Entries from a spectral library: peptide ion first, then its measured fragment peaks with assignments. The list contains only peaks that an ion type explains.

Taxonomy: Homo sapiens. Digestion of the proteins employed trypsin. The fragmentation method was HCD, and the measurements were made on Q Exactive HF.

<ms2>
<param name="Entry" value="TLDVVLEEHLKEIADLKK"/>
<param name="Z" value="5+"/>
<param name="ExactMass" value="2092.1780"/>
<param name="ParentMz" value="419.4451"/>
<mass>129.103 130.086 147.113 187.145 194.650 215.140 242.187 243.135 251.150 257.197 267.109 275.208 300.155 330.167 378.142 388.293 396.153 401.241 429.237 503.317 509.236 574.361 597.865 662.387 687.443 717.903 726.906 783.450 816.484</mass>
<abundance>96 17 20 78 7 53 13 6 8 4 6 16 6 100 18 21 16 21 22 6 7 23 7 5 6 6 7 6 7</abundance>
<ion>"y1-H2O" "y1-NH3" "y1" "a2" "y3²⁺" "b2" "internal LK" "internal LE" "internal HL" "y2-H2O" "internal EH" "y2" "internal IAD" "b3" "internal EEH-H2O" "y3" "internal EEH" "a4" "b4" "y4" "internal LEEH" "y5" "y10²⁺" "y11²⁺" "y6" "y12-H2O²⁺" "y12²⁺" "y13²⁺" "y7"</ion>
</ms2>
Est. probability: 99%

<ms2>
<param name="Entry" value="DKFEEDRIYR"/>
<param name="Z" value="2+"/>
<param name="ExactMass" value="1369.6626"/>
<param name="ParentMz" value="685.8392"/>
<mass>120.081 136.076 158.092 175.119 226.118 227.102 244.129 249.123 277.118 321.154 338.182 361.701 373.186 391.200 426.223 451.268 490.743 564.280 590.339 607.373 619.319 619.815 628.325 676.834 677.328 705.375 834.413 963.451 1110.519 1168.558 1196.558</mass>
<abundance>16 11 11 76 38 8 20 7 8 6 16 11 16 13 11 26 6 19 17 24 7 17 100 13 30 12 17 22 32 11 9</abundance>
<ion>"Imm-F" "Imm-Y" "y1-NH3" "y1" "b2-H2O" "b2-NH3" "b2" "internal FE-CO" "internal FE" "y2-NH3" "y2" "y5²⁺" "b3-H2O" "b3" "y6²⁺" "y3" "y7²⁺" "y8²⁺" "y4-NH3" "y4" "y9-H2O²⁺" "y9-NH3²⁺" "y9²⁺" "parent-H2O²⁺" "parent-NH3²⁺" "y5-NH3" "y6-NH3" "y7-NH3" "y8-NH3" "a9" "b9"</ion>
</ms2>
Est. probability: 99%